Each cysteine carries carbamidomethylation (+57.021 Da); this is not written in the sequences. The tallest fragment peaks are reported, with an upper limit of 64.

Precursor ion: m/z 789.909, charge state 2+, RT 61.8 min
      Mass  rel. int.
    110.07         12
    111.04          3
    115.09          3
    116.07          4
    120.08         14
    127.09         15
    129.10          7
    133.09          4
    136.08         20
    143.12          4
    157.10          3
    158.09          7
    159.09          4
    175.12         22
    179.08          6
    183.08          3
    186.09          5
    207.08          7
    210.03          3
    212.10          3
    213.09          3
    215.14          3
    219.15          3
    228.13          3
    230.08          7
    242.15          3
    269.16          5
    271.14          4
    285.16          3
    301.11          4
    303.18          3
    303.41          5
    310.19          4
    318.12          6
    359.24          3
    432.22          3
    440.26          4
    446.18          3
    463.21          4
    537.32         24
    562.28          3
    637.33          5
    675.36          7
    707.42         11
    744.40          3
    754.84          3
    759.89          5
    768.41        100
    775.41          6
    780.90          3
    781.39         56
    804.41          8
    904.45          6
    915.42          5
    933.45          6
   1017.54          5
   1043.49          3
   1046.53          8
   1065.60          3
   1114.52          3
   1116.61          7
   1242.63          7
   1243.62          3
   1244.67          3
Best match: [Carbamyl]-YLGRIEELVQCR
Estimated probability: 90%
Modifications: carbamylation on the N-terminus
Elemental formula: C67H111N21O21S
Calculated monoisotopic mass: 1577.7984 Da
Share of listed intensity explained: 39%
Backbone bonds with an ion: 9 of 11
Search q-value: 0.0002
Ions assigned:
781.39 p-NH3^2
175.12 y1
136.08 imm. Y
1046.53 y8
804.41 y6
158.09 y1-NH3
1116.61 b9
675.36 y5
207.08 b1
1242.63 y10-NH3
904.45 b7
933.45 y7
318.12 y2-NH3
775.41 b6
179.08 a1
1017.54 b8
463.21 y3
562.28 y4
1244.67 b10
780.90 p-H2O^2
446.18 y3-NH3

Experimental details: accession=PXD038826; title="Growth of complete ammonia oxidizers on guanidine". The biological material was derived from Candidatus Nitrospira inopinata. The enzyme used for digestion was trypsin. Data were collected with HCD fragmentation on Q Exactive HF.